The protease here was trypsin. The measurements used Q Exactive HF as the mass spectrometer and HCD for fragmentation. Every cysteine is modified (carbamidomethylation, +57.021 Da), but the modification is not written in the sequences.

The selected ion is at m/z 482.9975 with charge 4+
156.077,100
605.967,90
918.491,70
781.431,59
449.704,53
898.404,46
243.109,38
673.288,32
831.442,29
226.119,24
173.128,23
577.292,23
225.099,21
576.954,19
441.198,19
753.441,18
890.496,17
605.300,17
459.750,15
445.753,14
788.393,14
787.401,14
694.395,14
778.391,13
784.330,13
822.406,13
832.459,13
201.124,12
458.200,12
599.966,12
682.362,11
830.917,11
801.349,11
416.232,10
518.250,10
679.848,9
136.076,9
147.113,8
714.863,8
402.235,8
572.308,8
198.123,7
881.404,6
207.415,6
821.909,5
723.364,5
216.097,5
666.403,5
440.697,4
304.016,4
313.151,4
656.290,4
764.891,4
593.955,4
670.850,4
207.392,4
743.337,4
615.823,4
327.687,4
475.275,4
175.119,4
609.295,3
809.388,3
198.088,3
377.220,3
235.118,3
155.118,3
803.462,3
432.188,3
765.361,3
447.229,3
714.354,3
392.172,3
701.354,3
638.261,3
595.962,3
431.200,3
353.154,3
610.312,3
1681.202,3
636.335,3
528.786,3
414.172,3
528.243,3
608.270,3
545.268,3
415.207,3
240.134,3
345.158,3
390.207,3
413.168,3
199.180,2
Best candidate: LSGNRGPLVHPQSQSQSH (secure)
Elemental formula: C80H129N29O27
Error: -0.2 ppm
Intensity explained: 50%
Residues the ladder does not order: G3-R5, G6-P7, L8-H10, S13-Q14, S15-Q16
Ion assignments: 156.077 (y1), 173.128 (a2), 198.088 (int(QS-H2O)), 198.123 (int(PQ-CO)), 201.124 (b2), 216.097 (int(QS)), 225.099 (y2-H2O), 226.119 (int(PQ)), 235.118 (int(HP)), 240.134 (b3-H2O), 243.109 (y2), 313.151 (int(PQS)), 353.154 (y3-H2O), 392.172 (y7-H2O²⁺), 415.207 (int(SGNR)), 440.697 (y8-H2O²⁺), 449.704 (y8²⁺), 458.200 (y4), 528.243 (int(PQSQS)), 576.954 (y16³⁺), 577.292 (y16³⁺ 13C), 605.967 (y17³⁺), 673.288 (y6), 682.362 (b7), 701.354 (y13²⁺), 784.330 (y7-NH3), 801.349 (y7), 898.404 (y8)